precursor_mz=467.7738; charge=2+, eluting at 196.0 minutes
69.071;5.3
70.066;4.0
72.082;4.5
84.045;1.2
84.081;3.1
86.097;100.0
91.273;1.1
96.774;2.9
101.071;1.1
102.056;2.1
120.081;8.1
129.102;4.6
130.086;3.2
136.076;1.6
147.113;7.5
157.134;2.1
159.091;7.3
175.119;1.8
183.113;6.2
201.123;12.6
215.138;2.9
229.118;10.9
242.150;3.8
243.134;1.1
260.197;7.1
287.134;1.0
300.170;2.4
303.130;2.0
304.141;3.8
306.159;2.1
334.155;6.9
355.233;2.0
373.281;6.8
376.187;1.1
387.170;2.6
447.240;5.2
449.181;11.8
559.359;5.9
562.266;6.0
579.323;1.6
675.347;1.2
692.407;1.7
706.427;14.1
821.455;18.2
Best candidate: IDFWLLK, 99%
Modifications: none; Formula: C48H71N9O10; Error: +0.7 ppm; Bonds covered: 6 of 6; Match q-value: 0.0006; Precursor neutral mass: 933.533 Da; Stretches of unproven order: none
Peak assignments:
147.11: y1
260.20: y2
373.28: y3
559.36: y4
706.43: y5
821.46: y6
229.12: b2
376.19: b3
562.27: b4
675.35: b5
129.10: y1-H2O
130.09: y1-NH3
201.12: a2
300.17: internal-WL
306.16: internal-FW-CO
334.16: internal-FW
447.24: internal-FWL
449.18: internal-DFW
84.08: imm. K-NH3
86.10: imm. L/I
120.08: imm. F
159.09: imm. W

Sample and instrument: Recorded for this sample: organism: Synechococcus; treatment: cyanophage infection. Digestion enzyme: trypsin. How were the spectra acquired? On Q Exactive, using HCD.